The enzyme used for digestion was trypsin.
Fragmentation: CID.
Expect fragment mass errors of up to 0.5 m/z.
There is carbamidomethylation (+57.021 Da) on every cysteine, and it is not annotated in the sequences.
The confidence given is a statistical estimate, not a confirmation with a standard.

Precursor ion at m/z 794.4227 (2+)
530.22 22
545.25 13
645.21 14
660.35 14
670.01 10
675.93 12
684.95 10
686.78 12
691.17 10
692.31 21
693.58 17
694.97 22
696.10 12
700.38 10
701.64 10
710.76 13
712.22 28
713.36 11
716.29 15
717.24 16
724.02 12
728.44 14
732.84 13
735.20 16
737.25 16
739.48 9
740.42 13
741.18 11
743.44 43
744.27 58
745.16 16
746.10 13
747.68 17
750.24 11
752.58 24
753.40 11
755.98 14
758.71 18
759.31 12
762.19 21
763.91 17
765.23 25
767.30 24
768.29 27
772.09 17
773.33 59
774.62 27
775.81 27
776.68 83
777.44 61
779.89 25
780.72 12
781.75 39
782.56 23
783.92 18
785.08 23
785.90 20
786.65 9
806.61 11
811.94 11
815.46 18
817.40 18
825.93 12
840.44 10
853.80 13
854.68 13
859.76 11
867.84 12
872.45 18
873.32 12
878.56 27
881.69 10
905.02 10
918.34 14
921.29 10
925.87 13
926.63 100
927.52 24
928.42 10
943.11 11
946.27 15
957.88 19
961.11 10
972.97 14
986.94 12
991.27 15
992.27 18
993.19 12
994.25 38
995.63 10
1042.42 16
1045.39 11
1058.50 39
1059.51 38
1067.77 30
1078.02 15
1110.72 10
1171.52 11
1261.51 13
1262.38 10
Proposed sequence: NSTNIDAVIDWLVK
Chance of being right: 0.99
Competing matches: none in contention
Modifications: none
Calculated monoisotopic mass: 1586.8304 Da
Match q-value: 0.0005
Interpreted peaks: 545.25 = y4 | 660.35 = y5 | 773.33 = y6 | 872.45 = y7 | 1058.50 = y9 | 1171.52 = y10 | 530.22 = b5 | 645.21 = b6 | 716.29 = b7 | 815.46 = b8 | 873.32 = y7 isotope